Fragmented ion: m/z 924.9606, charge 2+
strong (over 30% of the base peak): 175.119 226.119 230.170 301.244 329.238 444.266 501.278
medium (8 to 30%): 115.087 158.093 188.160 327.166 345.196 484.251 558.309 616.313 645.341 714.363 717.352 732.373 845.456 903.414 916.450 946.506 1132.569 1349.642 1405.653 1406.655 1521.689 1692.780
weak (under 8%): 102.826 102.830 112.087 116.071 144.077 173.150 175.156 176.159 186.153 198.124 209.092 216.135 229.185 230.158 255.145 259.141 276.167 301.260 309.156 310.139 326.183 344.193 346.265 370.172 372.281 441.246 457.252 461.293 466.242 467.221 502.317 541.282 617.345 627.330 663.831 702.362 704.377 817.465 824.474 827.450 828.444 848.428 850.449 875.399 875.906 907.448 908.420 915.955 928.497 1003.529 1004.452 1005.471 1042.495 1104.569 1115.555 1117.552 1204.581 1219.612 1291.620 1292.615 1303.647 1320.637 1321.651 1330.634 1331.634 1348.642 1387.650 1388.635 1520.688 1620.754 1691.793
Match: [+229.1629]-VDNSSLTGESEPQTR
Reliability: very strong
Modified residues: a TMT 6/10/11-plex tag on the N-terminus; Formula: C72[13C]4H126N21[15N]O31; Calculated monoisotopic mass: 1847.9064 Da; Share of listed intensity explained: 78%; Bonds covered: 13 of 14; Measured neutral mass: 1847.907 Da; Order not fixed by the main ion series: P12-Q13
Matched peaks:
* 112.09 = imm(R-NH3)
* 158.09 = y1-NH3
* 175.12 = y1
* 198.12 = internal-PQ-CO
* 226.12 = internal-PQ
* 230.17 = tag ion
* 259.14 = y2-NH3
* 276.17 = y2
* 301.24 = a1
* 309.16 = internal-PQT-H2O
* 327.17 = internal-PQT
* 329.24 = b1
* 444.27 = b2
* 484.25 = y4-NH3
* 501.28 = y4
* 541.28 = b3-NH3
* 558.31 = b3
* 617.35 = a4
* 627.33 = b4-H2O
* 645.34 = b4
* 704.38 = a5
* 714.36 = b5-H2O
* 717.35 = y6
* 732.37 = b5
* 817.47 = a6
* 827.45 = b6-H2O
* 845.46 = b6
* 903.41 = y8
* 915.96 = precursor-H2O 2+
* 916.45 = precursor-NH3 2+
* 928.50 = b7-H2O
* 946.51 = b7
* 1003.53 = b8
* 1104.57 = a9
* 1117.55 = y10
* 1132.57 = b9
* 1204.58 = y11
* 1219.61 = b10
* 1291.62 = y12
* 1292.62 = y12 isotope
* 1330.63 = b11-H2O
* 1331.63 = b11-H2O isotope
* 1348.64 = b11
* 1387.65 = y13-H2O
* 1388.64 = y13-NH3
* 1405.65 = y13
* 1406.66 = y13 isotope
* 1520.69 = y14
* 1521.69 = y14 isotope

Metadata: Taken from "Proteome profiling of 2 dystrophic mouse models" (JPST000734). The material is from Mus musculus. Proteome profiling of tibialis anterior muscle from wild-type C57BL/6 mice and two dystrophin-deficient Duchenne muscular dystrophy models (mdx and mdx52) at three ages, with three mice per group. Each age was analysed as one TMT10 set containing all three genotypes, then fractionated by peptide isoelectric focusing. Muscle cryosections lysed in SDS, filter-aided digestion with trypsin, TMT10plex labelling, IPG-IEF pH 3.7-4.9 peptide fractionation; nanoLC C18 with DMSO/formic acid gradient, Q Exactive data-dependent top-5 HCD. Sample conditions: strain: C57BL/6 background; material: tibialis anterior muscle; health: mixed: healthy and Duchenne muscular dystrophy models; time: 16 weeks of age; multiplexed genotypes: wild type, mdx, mdx52 (3 mice each); fraction: IEF fraction 19. Digestion: trypsin. Data were collected with HCD fragmentation on Q Exactive.